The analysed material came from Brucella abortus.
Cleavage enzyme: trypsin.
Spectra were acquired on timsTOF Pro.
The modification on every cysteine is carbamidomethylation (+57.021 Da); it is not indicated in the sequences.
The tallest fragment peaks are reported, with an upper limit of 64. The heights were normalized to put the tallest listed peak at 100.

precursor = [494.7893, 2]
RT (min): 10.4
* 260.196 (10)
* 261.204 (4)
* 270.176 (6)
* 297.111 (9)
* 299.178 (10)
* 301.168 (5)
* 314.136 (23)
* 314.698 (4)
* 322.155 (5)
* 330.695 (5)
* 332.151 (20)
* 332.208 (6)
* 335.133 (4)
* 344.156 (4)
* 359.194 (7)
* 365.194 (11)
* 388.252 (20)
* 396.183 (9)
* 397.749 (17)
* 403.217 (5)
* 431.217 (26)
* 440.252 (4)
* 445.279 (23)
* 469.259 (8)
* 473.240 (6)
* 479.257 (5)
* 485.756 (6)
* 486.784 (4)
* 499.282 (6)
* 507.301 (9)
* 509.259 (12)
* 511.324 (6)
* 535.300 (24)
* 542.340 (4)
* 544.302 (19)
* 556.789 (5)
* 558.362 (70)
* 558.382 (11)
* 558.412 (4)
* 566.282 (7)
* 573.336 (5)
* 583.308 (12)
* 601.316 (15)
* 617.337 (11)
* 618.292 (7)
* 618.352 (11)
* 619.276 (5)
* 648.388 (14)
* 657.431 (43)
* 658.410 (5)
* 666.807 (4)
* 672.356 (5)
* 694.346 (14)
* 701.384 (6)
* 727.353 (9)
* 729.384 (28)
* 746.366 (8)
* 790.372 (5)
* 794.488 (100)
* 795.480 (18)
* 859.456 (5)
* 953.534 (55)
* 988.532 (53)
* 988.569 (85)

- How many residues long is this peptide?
  A total of 9 residues.

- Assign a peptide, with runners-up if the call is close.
  GHHVIGQIK - secure

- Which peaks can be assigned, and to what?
  y2	260.196
b6^2	301.168
b3-18	314.136
b3	332.151
b7^2	365.194
y3	388.252
y7^2	397.749
b4	431.217
y4	445.279
b5	544.302
y5	558.362
b6-18	583.308
b6	601.316
y6	657.431
a7	701.384
b7	729.384
y7	794.488
prec	988.569

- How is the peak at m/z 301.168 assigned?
  m/z 301.168 is labelled b6^2, which refers to the first 6 residues (GHHVIG), charge 2+.

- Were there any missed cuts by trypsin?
  No site was missed.

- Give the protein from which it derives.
  Betaine aldehyde dehydrogenase (betB, Q57EI0), residues 424 to 432.